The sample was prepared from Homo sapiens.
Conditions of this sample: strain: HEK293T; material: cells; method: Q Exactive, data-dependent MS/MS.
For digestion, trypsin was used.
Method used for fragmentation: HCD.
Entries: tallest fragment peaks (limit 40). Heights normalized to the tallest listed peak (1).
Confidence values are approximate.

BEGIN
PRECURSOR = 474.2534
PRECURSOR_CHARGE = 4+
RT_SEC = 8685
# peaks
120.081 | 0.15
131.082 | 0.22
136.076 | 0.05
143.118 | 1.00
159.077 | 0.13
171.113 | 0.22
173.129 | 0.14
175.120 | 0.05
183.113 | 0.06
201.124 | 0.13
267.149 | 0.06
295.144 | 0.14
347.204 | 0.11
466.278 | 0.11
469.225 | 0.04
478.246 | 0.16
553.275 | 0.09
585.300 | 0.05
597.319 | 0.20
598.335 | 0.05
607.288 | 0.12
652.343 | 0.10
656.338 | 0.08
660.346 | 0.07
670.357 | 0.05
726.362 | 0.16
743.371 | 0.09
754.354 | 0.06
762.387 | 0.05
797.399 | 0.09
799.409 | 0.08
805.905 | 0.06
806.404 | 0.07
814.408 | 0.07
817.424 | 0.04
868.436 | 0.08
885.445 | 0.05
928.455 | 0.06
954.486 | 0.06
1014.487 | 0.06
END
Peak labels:
143.118,a_2
171.113,b_2
131.082,SA-CO internal
597.319,y_4
726.362,y_5
173.129,IS-CO internal
201.124,IS internal
159.077,SA internal
466.278,y_3
797.399,y_6
868.436,y_7
806.404,y_14 2+ isotope
805.905,y_14 2+
183.113,IS-H2O internal
762.387,y_13 2+
136.076,imm(Y)
Call: GIISAADRLEAAEMYRK (confidence 99%)
Mods: none | Molecular formula: C81H136N24O26S | Precursor error: +3.5 ppm | Backbone bonds with an ion: 8 of 16 | From protein: Uridine 5'-monophosphate synthase (UMPS, P11172) | Species: Homo sapiens | Order taken from the database: G1-I2, A5-E10, Y15-K17